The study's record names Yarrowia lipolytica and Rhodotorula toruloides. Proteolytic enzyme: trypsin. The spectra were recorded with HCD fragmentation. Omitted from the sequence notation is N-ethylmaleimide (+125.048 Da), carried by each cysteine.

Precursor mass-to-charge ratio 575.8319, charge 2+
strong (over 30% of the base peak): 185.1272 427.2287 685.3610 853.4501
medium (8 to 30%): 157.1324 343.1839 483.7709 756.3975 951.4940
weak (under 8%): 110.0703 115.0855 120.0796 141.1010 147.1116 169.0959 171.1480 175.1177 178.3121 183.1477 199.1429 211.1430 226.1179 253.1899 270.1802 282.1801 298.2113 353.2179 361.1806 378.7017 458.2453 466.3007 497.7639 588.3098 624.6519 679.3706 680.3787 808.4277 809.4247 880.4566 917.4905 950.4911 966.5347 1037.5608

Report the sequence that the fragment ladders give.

The precursor at m/z 575.8319, charge 2+, has a neutral mass of 1149.649 Da.

Take water plus a proton (19.018) as the start and read the y series from the C-terminus:
y1 175.1177: +156.0999 = R
y? 361.1806: +186.0629 = a mass that would fit W, or A + D, or E + G
y? 588.3098: +227.1292 = a mass that would fit A + R, or L/I + N, or Q + V
y? 685.3610: +97.0512 = P
y? 756.3975: +71.0365 = A
y? 853.4501: +97.0526 = P
y? 966.5347: +113.0846 = L/I
y? 1037.5608: +71.0261 = A
The gap from the last y ion to the whole peptide (MH+) is 113.10, which corresponds to L/I

Start at 1.007 (a proton) and follow the b series from the N-terminus:
b2 185.1272: +184.1199 = a mass that would fit A + L/I
b3 298.2113: +113.0841 = L/I
b5 466.3007: +168.0894 = a mass that would fit A + P

Result: LALPAP{227.1292}{186.0629}R, incomplete where a mass is shown. L is written for L/I.

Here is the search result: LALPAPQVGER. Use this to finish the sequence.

Gap 227.1292 -> QV (227.127)
Gap 186.0629 -> GE (186.064)
Its calculated mass is 1149.651 Da, and the precursor gives 1149.649.

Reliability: very strong, 99%
Marked peaks: internal PA-CO (141.1010); a2 (157.1324); internal PA (169.0959); y1 (175.1177); internal LP-CO (183.1477); b2 (185.1272); internal LP (211.1430); internal PQ (226.1179); internal ALP (282.1801); b3 (298.2113); y6 2+ (343.1839); internal ALPA (353.2179); y3 (361.1806); y7 2+ (378.7017); y8 2+ (427.2287); b5 (466.3007); y9 2+ (483.7709); y5 (588.3098); y6 (685.3610); y7 (756.3975); y8 (853.4501); y9 (966.5347); y10 (1037.5608)